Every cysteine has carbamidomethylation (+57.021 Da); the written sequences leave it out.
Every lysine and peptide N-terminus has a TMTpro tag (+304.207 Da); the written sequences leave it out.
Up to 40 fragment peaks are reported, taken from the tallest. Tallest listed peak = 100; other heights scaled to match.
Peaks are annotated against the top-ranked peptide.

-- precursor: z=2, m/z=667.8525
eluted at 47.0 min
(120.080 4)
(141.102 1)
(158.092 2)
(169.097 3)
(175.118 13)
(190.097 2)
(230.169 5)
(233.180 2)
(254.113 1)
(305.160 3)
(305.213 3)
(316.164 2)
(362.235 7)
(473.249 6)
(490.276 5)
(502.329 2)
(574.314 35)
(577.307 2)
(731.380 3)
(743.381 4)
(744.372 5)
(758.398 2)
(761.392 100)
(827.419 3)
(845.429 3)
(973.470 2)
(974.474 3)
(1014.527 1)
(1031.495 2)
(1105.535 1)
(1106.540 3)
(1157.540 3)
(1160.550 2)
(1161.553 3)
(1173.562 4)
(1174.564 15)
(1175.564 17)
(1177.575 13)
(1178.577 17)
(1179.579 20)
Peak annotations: {"120.080": "imm(F)", "141.102": "internal-PA-CO", "158.092": "y1-NH3", "169.097": "internal-PA", "175.118": "y1", "305.160": "y2-NH3", "305.213": "whole tag", "316.164": "internal-PAF", "362.235": "b1", "473.249": "y4-NH3", "490.276": "y4", "574.314": "b3", "577.307": "y5", "743.381": "y7-H2O", "744.372": "y7-NH3", "758.398": "b5", "761.392": "y7", "827.419": "b6-H2O", "845.429": "b6", "973.470": "y9"}
Assignment: GPDPSSPAFR
Estimated probability: 0.99
Chemical formula: C53[13C]7H92N14[15N]2O18 | Monoisotopic mass: 1333.6951 Da | Explained intensity: 63% | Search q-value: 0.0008 | Protein: Thrombospondin-1 (THBS1, P07996) | Protein positions: 51-60 | Organism: Homo sapiens | Precursor neutral mass: 1333.690 Da | Order not fixed by the main ion series: P2-D3, P4-S5, P7-F9

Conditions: The sample comes from Homo sapiens. The digesting enzyme was trypsin. Acquisition: HCD on Orbitrap Exploris 480.